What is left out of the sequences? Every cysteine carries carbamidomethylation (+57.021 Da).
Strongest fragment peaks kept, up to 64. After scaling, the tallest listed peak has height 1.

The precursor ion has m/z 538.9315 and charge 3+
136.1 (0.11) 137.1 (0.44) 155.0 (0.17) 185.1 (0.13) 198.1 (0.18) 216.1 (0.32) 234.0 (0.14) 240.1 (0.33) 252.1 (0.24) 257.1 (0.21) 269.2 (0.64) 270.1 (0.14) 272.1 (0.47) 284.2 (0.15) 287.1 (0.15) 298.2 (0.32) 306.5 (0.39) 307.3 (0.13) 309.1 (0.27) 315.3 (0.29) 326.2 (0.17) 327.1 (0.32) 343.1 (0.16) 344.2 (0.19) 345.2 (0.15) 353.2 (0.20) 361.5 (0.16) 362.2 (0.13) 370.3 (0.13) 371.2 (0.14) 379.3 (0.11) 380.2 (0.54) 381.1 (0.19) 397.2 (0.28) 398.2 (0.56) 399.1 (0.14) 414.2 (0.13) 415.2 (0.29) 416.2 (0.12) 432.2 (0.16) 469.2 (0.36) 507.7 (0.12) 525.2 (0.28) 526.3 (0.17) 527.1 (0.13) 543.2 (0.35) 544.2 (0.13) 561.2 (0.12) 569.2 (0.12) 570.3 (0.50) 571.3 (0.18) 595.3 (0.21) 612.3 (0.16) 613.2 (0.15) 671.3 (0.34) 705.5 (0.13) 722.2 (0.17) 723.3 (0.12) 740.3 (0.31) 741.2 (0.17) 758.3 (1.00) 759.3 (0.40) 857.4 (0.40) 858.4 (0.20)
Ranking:
1. QQSAQSQVSTTAENK[+8.0142] | high
Theoretical neutral mass: 1613.7736 Da | Bond coverage: 10 of 14
Fragment matches: 137.1 (y1-H2O); 155.0 (y1); 257.1 (b2); 269.2 (y2); 344.2 (b3); 380.2 (y7 2+ or b7 2+); 397.2 (b4-H2O); 398.2 (y3); 399.1 (y3 isotope); 415.2 (b4); 469.2 (y4); 525.2 (b5-H2O); 543.2 (b5); 544.2 (b5 isotope); 570.3 (y5); 571.3 (y5 isotope); 671.3 (y6); 758.3 (y7 or b7); 857.4 (y8 or b8)

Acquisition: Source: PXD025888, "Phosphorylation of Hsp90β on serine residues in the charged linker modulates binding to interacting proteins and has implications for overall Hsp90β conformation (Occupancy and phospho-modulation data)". Sample: Homo sapiens. The spectra were recorded on Orbitrap Fusion. Expect fragment mass errors of up to 0.5 m/z.